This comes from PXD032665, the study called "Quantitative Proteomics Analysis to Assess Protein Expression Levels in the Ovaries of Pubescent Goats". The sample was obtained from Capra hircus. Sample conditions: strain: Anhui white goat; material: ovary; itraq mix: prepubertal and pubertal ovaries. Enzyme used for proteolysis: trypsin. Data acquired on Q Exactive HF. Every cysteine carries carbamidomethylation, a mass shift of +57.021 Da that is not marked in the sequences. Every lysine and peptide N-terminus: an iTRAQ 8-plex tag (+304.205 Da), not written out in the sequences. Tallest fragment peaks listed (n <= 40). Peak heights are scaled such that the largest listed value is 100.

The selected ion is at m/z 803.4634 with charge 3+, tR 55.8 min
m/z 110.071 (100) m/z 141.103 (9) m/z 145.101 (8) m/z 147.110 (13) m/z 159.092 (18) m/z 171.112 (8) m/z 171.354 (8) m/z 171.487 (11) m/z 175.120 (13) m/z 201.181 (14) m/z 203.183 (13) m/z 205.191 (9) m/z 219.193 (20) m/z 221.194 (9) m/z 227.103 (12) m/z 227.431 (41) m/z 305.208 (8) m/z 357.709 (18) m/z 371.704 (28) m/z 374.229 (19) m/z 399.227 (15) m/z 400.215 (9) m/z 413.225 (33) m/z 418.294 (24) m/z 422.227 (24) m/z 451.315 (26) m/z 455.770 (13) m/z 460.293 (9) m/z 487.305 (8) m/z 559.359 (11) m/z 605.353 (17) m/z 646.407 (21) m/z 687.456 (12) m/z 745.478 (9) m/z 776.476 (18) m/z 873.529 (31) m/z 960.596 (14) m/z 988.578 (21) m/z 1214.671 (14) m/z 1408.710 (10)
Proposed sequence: ILDVGWPELHAPPLDK
P(correct): 99%
Other candidates: none close
Mods: only the fixed ones
Calculated mass: 2407.3725 Da
Matched intensity: 39%
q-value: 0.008
Neutral mass: 2407.368 Da
Residues whose order the peaks leave open: L2-D3, G5-W6, P7-E8, L9-A11, P13-D15
Identified fragments:
m/z 451.315: y_1 +K
m/z 776.476: y_4 +PLD
m/z 873.529: y_5 +P
m/z 418.294: b_1 +I
m/z 646.407: b_3 +LD
m/z 745.478: b_4 +V
m/z 988.578: b_6 +GW
m/z 1214.671: b_8 +PE
m/z 110.071: immonium H
m/z 159.092: immonium W